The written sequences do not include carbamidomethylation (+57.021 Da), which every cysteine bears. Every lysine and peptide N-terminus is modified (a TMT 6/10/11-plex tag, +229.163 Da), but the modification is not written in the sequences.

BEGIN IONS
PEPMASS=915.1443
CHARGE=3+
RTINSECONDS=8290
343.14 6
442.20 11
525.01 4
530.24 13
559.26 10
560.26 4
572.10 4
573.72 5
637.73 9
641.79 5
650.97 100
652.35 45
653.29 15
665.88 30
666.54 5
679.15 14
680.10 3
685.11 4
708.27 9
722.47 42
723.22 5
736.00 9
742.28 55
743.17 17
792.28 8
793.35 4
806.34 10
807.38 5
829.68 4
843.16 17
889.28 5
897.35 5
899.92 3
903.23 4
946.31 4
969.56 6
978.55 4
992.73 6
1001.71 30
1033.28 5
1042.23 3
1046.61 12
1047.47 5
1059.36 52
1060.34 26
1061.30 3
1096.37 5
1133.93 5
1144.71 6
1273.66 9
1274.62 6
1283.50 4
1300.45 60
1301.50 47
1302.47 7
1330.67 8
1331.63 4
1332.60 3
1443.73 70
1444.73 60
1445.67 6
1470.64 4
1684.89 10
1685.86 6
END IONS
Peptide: IVPLPGPP[Oxidation]GAEGLPGSP[Oxidation]GFP[Oxidation]GPQGDR [65%]
Matched peaks: 572.10 (y5), 742.28 (y7), 889.28 (y8), 946.31 (y9), 1059.36 (y10), 530.24 (y10^2), 573.72 (y11^2), 1300.45 (y13), 650.97 (y13^2), 1470.64 (y15), 736.00 (y15^2), 969.56 (y20^2), 1046.61 (y22^2), 343.14 (b1), 442.20 (b2), 652.35 (b4), 806.34 (b6), 1144.71 (b10), 1273.66 (b11), 637.73 (b11^2), 1330.67 (b12), 665.88 (b12^2), 1443.73 (b13), 722.47 (b13^2), 1684.89 (b16), 843.16 (b16^2), 1001.71 (b19^2), 1283.50 (y13-NH3), 641.79 (y13-H2O^2), 653.29 (b4 M+1), 743.17 (y7 M+1), 807.38 (b6 M+1), 1060.34 (y10 M+1), 1274.62 (b11 M+1), 1301.50 (y13 M+1), 1331.63 (b12 M+1), 1444.73 (b13 M+1), 1685.86 (b16 M+1)

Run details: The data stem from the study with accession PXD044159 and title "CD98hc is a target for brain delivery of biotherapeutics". The sample material stems from Homo sapiens. Digestion was done with trypsin. Tandem mass spectra were obtained on Orbitrap Fusion by means of CID fragmentation. The fragment scans are low resolution (about ±0.5 m/z).